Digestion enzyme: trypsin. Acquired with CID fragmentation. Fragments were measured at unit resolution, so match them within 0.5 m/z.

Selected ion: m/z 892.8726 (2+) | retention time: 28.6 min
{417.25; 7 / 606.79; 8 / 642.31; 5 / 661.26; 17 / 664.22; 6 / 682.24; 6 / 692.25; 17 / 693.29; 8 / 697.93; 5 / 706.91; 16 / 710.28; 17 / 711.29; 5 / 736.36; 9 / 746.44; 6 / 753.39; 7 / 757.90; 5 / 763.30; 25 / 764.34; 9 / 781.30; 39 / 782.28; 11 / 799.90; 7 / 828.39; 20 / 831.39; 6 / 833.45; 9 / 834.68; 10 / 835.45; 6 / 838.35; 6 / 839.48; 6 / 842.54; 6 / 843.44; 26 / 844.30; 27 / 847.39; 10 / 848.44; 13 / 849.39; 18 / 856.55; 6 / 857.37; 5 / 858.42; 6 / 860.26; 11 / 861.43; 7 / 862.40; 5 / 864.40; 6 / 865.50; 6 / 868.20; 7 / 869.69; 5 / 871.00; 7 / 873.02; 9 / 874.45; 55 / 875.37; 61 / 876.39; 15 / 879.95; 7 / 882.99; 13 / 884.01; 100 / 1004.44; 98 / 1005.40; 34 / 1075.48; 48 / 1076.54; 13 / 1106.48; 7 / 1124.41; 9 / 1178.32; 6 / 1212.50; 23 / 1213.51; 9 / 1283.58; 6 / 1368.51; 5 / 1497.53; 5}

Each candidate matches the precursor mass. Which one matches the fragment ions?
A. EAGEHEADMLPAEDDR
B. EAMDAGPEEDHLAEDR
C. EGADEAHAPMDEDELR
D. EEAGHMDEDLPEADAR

Answer: C
How many b and y ions match? 3 for A, 1 for B, 17 for C and 1 for D.

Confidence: 99%
Peak assignments: y3 = 417.25, y5 = 661.26, y8 = 1004.44, y9 = 1075.48, y10 = 1212.50, y10²⁺ = 606.79, y11 = 1283.58, y11²⁺ = 642.31, y12²⁺ = 706.91, y14²⁺ = 799.90, y15²⁺ = 828.39, b7 = 710.28, b8 = 781.30, b11 = 1124.41, b13 = 1368.51, b14 = 1497.53, b7-H2O = 692.25, b8-H2O = 763.30, b9-H2O = 860.26, b11-H2O = 1106.48, a7 = 682.24, a8 = 753.39, parent-H2O²⁺ = 884.01, b7 M+1 = 711.29, b8 M+1 = 782.28, b9-H2O M+1 = 861.43, y8 M+1 = 1005.40, y9 M+1 = 1076.54, y10 M+1 = 1213.51